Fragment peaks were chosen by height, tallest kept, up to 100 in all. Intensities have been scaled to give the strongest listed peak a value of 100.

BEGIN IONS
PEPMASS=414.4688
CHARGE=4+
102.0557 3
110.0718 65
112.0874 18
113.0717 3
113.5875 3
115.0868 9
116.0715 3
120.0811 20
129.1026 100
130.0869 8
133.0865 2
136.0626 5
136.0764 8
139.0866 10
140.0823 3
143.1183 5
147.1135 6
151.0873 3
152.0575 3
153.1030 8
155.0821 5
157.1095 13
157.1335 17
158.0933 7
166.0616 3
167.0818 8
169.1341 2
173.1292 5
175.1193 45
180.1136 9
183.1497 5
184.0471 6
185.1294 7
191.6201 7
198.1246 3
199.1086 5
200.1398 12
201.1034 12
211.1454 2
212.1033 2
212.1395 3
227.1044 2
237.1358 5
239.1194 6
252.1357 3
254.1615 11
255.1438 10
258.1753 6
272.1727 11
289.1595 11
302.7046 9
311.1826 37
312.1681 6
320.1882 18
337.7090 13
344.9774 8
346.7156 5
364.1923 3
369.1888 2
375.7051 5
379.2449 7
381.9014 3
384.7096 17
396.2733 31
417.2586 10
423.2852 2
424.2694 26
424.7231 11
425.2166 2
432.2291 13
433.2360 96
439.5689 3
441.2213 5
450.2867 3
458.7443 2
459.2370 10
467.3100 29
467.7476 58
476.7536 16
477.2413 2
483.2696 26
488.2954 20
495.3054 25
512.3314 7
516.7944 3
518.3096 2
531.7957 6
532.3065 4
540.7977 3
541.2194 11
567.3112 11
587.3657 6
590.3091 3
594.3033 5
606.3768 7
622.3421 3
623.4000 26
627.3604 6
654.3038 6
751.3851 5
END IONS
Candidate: RPGIAKS(+79.97)PERPNPR (99%)
Modifications: phosphorylation on S7 | Molecular formula: C67H116N25O22P | Error: -0.2 ppm | Explained intensity: 55% | Stretches of unproven order: R1-P2, P11-N12
Annotated peaks: immonium E = 102.06, immonium R-NH3 = 112.09, int PG = 155.08, y1-H2O+ = 157.11, int IA-CO = 157.13, y1-NH3+ = 158.09, y1+ = 175.12, int IA = 185.13, int PE-CO = 199.11, int AK = 200.14, int PN = 212.10, int PE = 227.10, b2-NH3+ = 237.14, b2+ = 254.16, y2-NH3+ = 255.14, y2+ = 272.17, y7+++ = 289.16, b3+ = 311.18, y5++ = 320.19, b7-H3PO4++ = 346.72, y3-NH3+ = 369.19, y6-H2O++ = 375.71, y6++ = 384.71, a4+ = 396.27, b4+ = 424.27, y7-NH3++ = 424.72, y7++ = 433.24, a5+ = 467.31, y8-H3PO4++ = 467.75, y4+ = 483.27, b5+ = 495.31, y9-H3PO4++ = 531.80, y9-H3PO4++ isotope = 532.31, y10-H3PO4++ = 567.31, int PERPN = 594.30, b6-NH3+ = 606.38, y5-NH3+ = 622.34, b6+ = 623.40, y6-NH3+ = 751.39

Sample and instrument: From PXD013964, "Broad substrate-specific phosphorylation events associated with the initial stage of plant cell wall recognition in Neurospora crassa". Organism: Neurospora crassa. Sample details: strain: FGSC 2489; genotype: wild type; medium: Vogel's salts, pre-grown on 2% sucrose; treatment: D-glucose; dose: 2 mM; time: 2 minute; extract: IMAC phosphopeptide enrichment. The data come from Q Exactive.